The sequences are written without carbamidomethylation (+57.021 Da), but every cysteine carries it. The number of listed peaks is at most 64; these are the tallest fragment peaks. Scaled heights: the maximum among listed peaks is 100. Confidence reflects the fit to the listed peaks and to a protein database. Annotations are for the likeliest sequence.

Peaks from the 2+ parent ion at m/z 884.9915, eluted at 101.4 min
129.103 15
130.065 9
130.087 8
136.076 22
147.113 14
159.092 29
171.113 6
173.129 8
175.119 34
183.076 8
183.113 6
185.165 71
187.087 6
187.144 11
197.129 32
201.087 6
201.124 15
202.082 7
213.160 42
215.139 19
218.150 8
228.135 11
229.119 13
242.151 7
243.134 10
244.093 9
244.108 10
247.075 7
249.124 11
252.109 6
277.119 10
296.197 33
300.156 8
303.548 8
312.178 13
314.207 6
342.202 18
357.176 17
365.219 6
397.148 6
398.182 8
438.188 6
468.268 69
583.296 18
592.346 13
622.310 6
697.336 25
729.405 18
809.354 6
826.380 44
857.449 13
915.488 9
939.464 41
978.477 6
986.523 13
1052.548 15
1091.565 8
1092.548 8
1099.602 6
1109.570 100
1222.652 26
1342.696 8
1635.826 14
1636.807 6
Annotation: 129.103 is y1-18 | 130.087 is y1-17 | 147.113 is y1 | 159.092 is immonium W | 187.144 is a2 | 197.129 is b2-18 | 201.124 is y2-17 | 215.139 is b2 | 218.150 is y2 | 296.197 is b3-18 | 314.207 is b3 | 357.176 is internal INE | 365.219 is y3 | 438.188 is internal WHN | 592.346 is y5 | 729.405 is y6 | 915.488 is y7 | 986.523 is y8 | 1099.602 is y9 | 1342.696 is y11
Possible sequences:
#1 LTVINELAWHNLFAK	99%
Modified residues: none | Formula: C84H129N21O21 | Cleavages seen: 11 of 14 | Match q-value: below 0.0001 | Order not fixed by the main ion series: L1-T2, N5-E6, N11-L12

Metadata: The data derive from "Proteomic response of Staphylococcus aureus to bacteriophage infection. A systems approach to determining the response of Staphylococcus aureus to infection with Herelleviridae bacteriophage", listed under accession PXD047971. The biological source of the sample is Staphylococcus aureus. Conditions of this sample: strain: SA191REV (sequence type 239); material: cells; medium: LB. Proteolytic enzyme: trypsin. The instrument was Q Exactive HF.